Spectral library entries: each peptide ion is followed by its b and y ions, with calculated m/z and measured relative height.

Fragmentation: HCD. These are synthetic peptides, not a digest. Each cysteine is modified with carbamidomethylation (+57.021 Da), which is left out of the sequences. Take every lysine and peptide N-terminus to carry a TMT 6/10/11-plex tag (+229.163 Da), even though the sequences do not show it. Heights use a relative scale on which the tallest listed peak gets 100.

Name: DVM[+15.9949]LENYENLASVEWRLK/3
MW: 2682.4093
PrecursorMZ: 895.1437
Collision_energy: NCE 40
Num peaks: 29
345.197 87 b1
376.276 78 y1
416.274 100 y4²⁺
444.266 49 b2
489.360 39 y2
530.329 5 y6²⁺
573.845 4 y7²⁺
591.301 26 b3
609.364 11 y8²⁺
645.461 5 y3
665.906 5 y9²⁺
704.385 16 b4
722.927 14 y10²⁺
787.449 8 y11²⁺
831.540 33 y4
833.428 13 b5
868.980 6 y12²⁺
926.002 8 y13²⁺
947.471 17 b6
960.583 17 y5
990.523 7 y14²⁺
1047.065 5 y15²⁺
1059.651 13 y6
1110.534 4 b7
1146.683 37 y7
1217.720 44 y8
1330.804 12 y9
1444.847 18 y10
1573.890 7 y11

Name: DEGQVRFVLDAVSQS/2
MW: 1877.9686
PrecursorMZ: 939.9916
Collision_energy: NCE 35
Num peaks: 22
234.108 3 y2
321.140 4 y3
345.197 12 b1
474.240 6 b2
531.282 3 b7²⁺
580.817 5 b8²⁺
637.359 6 b9²⁺
659.320 5 b4
694.872 100 b10²⁺
730.391 31 b11²⁺
758.388 4 b5
779.925 19 b12²⁺
823.441 11 b13²⁺
887.470 10 b14²⁺
914.489 1 b6
1160.626 1 b8
1273.710 1 b9
1388.737 5 b10
1405.743 2 y13
1459.774 2 b11
1534.786 2 y14
1558.843 1 b12

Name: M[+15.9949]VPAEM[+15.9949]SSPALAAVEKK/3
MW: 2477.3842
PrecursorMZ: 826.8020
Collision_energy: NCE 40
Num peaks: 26
367.270 21 y2²⁺
376.276 100 y1
377.206 68 b1
431.792 6 y3²⁺
476.274 57 b2
481.326 12 y4²⁺
516.845 19 y5²⁺
552.363 23 y6²⁺
573.327 4 b3
608.905 14 y7²⁺
644.364 25 b4
692.950 57 y9²⁺
733.534 40 y2
736.466 23 y10²⁺
773.406 43 b5
779.982 6 y11²⁺
862.576 52 y3
920.442 8 b6
961.645 34 y4
1032.682 49 y5
1094.506 12 b8
1103.719 58 y6
1216.803 23 y7
1287.840 14 y8
1384.893 41 y9
1471.925 6 y10

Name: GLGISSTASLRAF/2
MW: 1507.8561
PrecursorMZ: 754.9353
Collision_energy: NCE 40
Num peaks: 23
166.086 33 y1
237.123 13 y2
287.192 84 b1
393.224 17 y3
400.276 38 b2
457.297 100 b3
506.309 10 y4
570.381 69 b4
593.341 17 y5
636.877 38 b11²⁺
657.413 44 b5
664.378 14 y6
744.445 28 b6
765.425 9 y7
845.493 33 b7
852.457 10 y8
916.530 30 b8
939.489 25 y9
1003.562 27 b9
1052.573 7 y10
1109.595 35 y11
1116.646 9 b10
1222.679 9 y12

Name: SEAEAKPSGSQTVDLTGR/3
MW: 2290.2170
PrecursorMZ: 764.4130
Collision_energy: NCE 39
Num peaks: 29
175.119 27 y1
232.140 11 y2
317.202 19 b1
333.188 9 y3
446.245 35 b2
517.282 20 b3
537.813 100 b6²⁺
586.340 2 b7²⁺
609.310 2 y12²⁺
629.856 11 b8²⁺
646.325 44 b4
658.367 6 b9²⁺
701.883 9 b10²⁺
717.362 26 b5
765.912 3 b11²⁺
787.939 8 y13²⁺
816.436 2 b12²⁺
823.457 19 y14²⁺
887.978 5 y15²⁺
889.474 9 y8
923.497 38 y16²⁺
976.506 6 y9
980.025 6 b15²⁺
988.018 4 y17²⁺
1033.527 12 y10
1059.060 12 b17²⁺
1074.620 5 b6
1120.559 12 y11
1217.612 87 y12

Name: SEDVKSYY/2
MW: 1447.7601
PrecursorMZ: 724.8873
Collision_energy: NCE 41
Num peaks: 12
317.202 10 b1
345.145 1 y2
446.245 12 b2
509.303 5 b5²⁺
552.819 4 b6²⁺
561.272 100 b3
634.350 2 b7²⁺
660.340 21 b4
789.434 12 y4
888.503 10 y5
1003.530 2 y6
1132.572 2 y7

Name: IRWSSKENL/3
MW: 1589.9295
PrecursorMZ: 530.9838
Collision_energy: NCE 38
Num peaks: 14
132.102 69 y1
246.145 31 y2
250.181 100 b2²⁺
343.254 77 b1
386.737 23 b4²⁺
430.253 31 b5²⁺
499.355 23 b2
624.849 62 y8²⁺
673.403 38 b7²⁺
730.425 31 b8²⁺
819.477 46 y5
859.499 23 b5
906.509 54 y6
1092.589 23 y7

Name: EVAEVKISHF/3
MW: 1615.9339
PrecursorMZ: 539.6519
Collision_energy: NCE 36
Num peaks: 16
166.086 3 y1
303.145 19 y2
359.213 7 b1
390.177 6 y3
430.763 1 y5²⁺
458.281 11 b2
503.261 2 y4
529.318 13 b3
557.847 100 b6²⁺
614.389 43 b7²⁺
629.871 1 y9²⁺
657.905 66 b8²⁺
726.435 3 b9²⁺
757.429 7 b5
860.519 3 y5
959.588 3 y6

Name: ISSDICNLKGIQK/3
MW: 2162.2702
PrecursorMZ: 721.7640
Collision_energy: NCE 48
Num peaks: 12
343.254 41 b1
376.276 31 y1
430.286 21 b2
504.334 21 y2
517.318 11 b3
617.418 4 y3
632.345 100 b4
674.440 20 y4
745.429 15 b5
905.460 8 b6
1019.503 10 b7
1132.587 3 b8

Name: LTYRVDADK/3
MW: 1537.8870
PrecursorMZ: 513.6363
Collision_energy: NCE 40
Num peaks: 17
343.254 37 b1
376.276 100 y1
382.237 39 b4²⁺
444.302 62 b2
466.772 3 y6²⁺
489.285 91 b6²⁺
491.303 37 y2
524.803 3 b7²⁺
548.303 5 y7²⁺
562.340 76 y3
582.317 50 b8²⁺
598.827 17 y8²⁺
607.365 29 b3
677.367 50 y4
776.435 23 y5
977.562 4 b6
1163.626 6 b8

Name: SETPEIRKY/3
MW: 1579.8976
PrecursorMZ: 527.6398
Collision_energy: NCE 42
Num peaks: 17
182.081 6 y1
317.202 17 b1
348.224 3 y3²⁺
404.766 100 y4²⁺
446.245 67 b2
517.813 17 y6²⁺
521.790 7 b7²⁺
539.339 55 y2
547.292 100 b3
568.337 23 y7²⁺
632.859 11 y8²⁺
644.345 4 b4
773.388 73 b5
808.524 6 y4
886.472 9 b6
1034.620 14 y6
1042.573 4 b7